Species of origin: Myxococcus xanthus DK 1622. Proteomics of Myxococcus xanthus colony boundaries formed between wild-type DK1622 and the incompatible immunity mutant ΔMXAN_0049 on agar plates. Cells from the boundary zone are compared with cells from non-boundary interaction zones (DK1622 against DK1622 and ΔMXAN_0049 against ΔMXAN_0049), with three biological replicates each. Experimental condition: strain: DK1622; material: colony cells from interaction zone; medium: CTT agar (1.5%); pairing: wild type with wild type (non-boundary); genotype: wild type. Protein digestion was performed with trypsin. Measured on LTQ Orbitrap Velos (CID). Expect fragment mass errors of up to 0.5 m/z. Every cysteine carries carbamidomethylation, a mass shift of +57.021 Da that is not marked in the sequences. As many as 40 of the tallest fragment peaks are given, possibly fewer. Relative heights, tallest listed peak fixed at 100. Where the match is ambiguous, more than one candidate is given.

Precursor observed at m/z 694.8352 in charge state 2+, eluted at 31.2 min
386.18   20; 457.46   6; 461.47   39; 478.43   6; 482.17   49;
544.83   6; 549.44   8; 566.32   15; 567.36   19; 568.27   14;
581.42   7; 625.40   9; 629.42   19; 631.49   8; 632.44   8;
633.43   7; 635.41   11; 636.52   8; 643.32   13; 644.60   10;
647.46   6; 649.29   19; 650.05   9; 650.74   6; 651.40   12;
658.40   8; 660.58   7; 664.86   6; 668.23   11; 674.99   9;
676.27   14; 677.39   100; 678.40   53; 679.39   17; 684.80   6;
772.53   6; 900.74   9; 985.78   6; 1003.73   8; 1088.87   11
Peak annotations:
  457.46 y5
  772.53 y8 +EGE
  900.74 y10 +GA
  1088.87 y12 +ST
  1003.73 b12
  985.78 b12-H2O
  461.47 a6
Leading candidate: SAAASTGAEGEAPAAK
Probability correct: 0.80
Runners-up: none
Neutral mass: 1387.656 Da